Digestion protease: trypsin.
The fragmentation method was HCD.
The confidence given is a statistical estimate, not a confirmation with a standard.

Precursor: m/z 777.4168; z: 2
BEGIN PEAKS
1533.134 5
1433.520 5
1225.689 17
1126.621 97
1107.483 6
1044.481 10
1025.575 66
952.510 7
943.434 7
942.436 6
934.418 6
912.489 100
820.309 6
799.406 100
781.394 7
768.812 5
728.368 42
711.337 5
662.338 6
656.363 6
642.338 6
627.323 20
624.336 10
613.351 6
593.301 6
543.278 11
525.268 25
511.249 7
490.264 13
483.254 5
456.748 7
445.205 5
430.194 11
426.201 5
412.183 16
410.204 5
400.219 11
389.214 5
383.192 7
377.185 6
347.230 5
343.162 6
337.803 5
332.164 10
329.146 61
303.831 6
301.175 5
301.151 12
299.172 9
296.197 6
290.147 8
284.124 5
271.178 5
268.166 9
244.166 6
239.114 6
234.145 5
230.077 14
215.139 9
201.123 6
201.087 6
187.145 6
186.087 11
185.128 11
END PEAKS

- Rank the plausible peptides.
    VGGDVTLIATHTVDR | 99%

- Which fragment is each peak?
  185.128	internal-IA
187.145	internal-TL-CO
201.123	internal-VT
215.139	internal-TL
230.077	internal-GGD
239.114	internal-TH
290.147	y2
301.151	a4
329.146	b4
389.214	y3
410.204	b5-H2O
456.748	y8 2+
490.264	y4
511.249	b6-H2O
613.351	y11 2+
624.336	b7-H2O
627.323	y5
711.337	y6-NH3
728.368	y6
781.394	y7-H2O
799.406	y7
912.489	y8
1025.575	y9
1126.621	y10
1225.689	y11

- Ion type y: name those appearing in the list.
  y2, y3, y4, y5, y6, y7, y8, y9, y10 and y11.

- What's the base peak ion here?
  At m/z 799.406: y7, corresponding to the last 7 residues (ATHTVDR), charge 1+.

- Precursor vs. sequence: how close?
  We calculate m/z 777.4177, so the error is -1.2 ppm.

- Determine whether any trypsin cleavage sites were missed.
  No.